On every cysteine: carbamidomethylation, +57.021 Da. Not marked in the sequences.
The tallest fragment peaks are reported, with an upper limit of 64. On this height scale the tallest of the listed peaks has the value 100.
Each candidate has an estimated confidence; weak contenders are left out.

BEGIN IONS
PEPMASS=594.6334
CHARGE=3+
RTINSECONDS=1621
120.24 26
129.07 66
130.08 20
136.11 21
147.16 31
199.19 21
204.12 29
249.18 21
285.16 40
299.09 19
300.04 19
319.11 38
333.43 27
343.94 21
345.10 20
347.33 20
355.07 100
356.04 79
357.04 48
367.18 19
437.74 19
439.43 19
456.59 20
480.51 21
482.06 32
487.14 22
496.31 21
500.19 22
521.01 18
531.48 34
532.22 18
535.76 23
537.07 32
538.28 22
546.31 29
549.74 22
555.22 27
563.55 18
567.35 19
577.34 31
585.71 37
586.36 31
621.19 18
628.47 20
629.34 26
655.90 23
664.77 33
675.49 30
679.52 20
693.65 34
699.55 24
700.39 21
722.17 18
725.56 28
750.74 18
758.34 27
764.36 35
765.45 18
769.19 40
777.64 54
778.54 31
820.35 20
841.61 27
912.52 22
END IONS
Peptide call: GSTSTRPAIFAM[Oxidation]SNPTK
How sure: 99%
Mods: oxidation on M12; Formula: C75H124N22O26S; Share of listed intensity explained: 19%; Measured neutral mass: 1780.878 Da; Order not shown by the fragments: G1-T3, T5-A8, S13-T16
Peak labels: 120.24 imm(F), 129.07 y1-H2O, 147.16 y1, 347.33 y6^2+, 456.59 y8^2+, 546.31 y5, 725.56 y13^2+, 758.34 b8, 764.36 y7, 765.45 y7 13C, 769.19 y14^2+

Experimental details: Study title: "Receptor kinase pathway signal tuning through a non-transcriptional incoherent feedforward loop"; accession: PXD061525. The sample analysed here came from Arabidopsis thaliana. Proteolysis: trypsin. The measurements were made on Orbitrap Fusion. Fragment masses are of low resolution, good to about 0.5 m/z.